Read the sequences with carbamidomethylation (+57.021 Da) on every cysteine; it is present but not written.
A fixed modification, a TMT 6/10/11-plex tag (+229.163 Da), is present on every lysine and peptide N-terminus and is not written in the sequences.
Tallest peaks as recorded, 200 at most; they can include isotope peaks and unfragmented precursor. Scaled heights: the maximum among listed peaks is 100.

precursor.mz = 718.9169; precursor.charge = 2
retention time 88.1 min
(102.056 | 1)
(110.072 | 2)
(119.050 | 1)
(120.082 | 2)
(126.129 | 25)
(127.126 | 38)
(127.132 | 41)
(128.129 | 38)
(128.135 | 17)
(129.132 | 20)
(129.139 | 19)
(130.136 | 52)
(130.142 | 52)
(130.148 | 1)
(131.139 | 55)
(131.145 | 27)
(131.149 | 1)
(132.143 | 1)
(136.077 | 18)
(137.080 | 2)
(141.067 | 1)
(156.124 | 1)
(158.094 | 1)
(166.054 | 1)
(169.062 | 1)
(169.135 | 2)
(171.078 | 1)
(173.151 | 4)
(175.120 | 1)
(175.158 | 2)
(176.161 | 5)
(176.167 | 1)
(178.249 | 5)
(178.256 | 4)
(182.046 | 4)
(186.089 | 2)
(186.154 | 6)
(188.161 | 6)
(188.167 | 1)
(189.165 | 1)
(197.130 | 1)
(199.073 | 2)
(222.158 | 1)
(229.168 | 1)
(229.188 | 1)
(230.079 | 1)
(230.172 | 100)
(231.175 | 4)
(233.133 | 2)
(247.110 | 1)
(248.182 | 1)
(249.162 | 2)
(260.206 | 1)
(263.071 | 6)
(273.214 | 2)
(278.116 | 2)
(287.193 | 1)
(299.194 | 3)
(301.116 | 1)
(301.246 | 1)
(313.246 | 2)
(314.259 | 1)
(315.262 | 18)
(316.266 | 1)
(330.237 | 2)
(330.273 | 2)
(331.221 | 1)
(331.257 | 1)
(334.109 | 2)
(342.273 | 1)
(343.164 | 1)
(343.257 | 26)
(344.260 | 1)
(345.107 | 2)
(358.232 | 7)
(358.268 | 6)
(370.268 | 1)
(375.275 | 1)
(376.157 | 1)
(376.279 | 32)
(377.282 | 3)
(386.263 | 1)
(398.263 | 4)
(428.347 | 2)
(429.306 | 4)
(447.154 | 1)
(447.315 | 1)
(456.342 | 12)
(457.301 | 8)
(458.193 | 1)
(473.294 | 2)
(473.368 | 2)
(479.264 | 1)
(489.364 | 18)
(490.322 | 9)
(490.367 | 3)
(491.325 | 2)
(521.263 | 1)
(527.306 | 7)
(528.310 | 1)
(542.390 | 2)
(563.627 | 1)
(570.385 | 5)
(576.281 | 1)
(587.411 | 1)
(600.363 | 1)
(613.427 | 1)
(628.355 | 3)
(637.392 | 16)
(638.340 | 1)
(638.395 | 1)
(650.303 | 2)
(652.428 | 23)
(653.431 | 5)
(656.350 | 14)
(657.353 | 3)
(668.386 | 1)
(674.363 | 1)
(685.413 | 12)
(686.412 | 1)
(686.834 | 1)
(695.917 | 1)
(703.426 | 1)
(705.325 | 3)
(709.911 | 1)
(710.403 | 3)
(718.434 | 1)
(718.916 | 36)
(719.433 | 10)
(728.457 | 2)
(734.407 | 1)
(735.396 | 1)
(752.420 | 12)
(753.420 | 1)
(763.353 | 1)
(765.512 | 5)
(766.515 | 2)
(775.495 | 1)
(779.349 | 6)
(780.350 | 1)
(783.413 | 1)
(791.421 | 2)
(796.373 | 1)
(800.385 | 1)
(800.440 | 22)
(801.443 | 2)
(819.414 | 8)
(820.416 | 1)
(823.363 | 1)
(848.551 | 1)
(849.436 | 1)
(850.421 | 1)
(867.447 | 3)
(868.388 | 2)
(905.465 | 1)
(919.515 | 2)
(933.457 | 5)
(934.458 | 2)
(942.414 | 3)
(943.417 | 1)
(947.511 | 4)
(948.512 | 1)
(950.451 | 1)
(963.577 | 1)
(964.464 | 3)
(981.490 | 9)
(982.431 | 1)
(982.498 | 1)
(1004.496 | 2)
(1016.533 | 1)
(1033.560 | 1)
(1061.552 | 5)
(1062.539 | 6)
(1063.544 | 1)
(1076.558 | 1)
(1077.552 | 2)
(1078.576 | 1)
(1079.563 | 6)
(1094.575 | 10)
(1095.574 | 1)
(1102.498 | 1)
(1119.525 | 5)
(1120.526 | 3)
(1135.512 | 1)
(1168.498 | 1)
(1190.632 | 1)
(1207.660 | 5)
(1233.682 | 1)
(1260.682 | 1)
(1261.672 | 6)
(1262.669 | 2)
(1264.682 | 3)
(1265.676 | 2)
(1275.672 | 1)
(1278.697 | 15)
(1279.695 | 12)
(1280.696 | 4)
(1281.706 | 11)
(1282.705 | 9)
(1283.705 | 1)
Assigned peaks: whole tag 230.17, reporter ion 131.14, reporter ion 130.14, reporter ion 130.14, reporter ion 127.13, reporter ion 128.13, reporter ion 127.13, parent²⁺ 718.92, y1 376.28, reporter ion 131.15, b1 343.26, reporter ion 126.13, b5 800.44, reporter ion 129.13, reporter ion 129.14, a1 315.26, reporter ion 128.14, y3 637.39, b4 685.41, y4 752.42, b2 456.34, y7 1094.58, y2 490.32, y6 981.49, y1-H2O 358.27, b3 570.39, b7 1061.55, b6 947.51, whole tag isotope 231.18, y1 isotope 377.28, y6-NH3 964.46, y5 867.45, parent-NH3²⁺ 710.40, b5 isotope 801.44, a2 428.35, a6 919.52, F immonium 120.08, y2-NH3 473.29, int NDD 345.11, y7-NH3 1077.55, y2 isotope 491.33, a3 542.39, parent-H2O²⁺ 709.91, b1 isotope 344.26, y4 isotope 753.42, y4-H2O 734.41, y6 isotope 982.50, b5-NH3 783.41, y3 isotope 638.40, y7 isotope 1095.57, reporter ion 131.15, reporter ion 130.15, y5-NH3 850.42, int LNDD 458.19, int LND 343.16, y5-H2O 849.44, a1 isotope 316.27, reporter ion isotope 132.14, b6 isotope 948.51, a7 1033.56, y4-NH3 735.40, y7-H2O 1076.56, b4-NH3 668.39, b4 isotope 686.41
Candidate peptides: {"LLNDDFNK": "near certain"}
Modified residues: only the fixed ones | Elemental formula: C59[13C]8H107N13[15N]2O19 | Calculated monoisotopic mass: 1435.8077 Da | Error: +8.0 ppm | Share of listed intensity explained: 66% | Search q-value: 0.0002 | From protein: GmrSD restriction endonucleases N-terminal domain-containing protein (Dhaf_0643, B8FVS2) | Protein positions: 186-193 | Measured neutral mass: 1435.819 Da | Residues whose order the peaks leave open: none

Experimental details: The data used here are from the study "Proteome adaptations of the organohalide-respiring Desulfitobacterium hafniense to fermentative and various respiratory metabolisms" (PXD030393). Source species: Desulfitobacterium hafniense DCB-2. Conditions of this sample: strain: DCB-2; material: cells; extract: OFF-Gel peptide fraction; fraction: 01. Digest: trypsin. How were the spectra acquired? On Orbitrap Fusion Lumos, using HCD.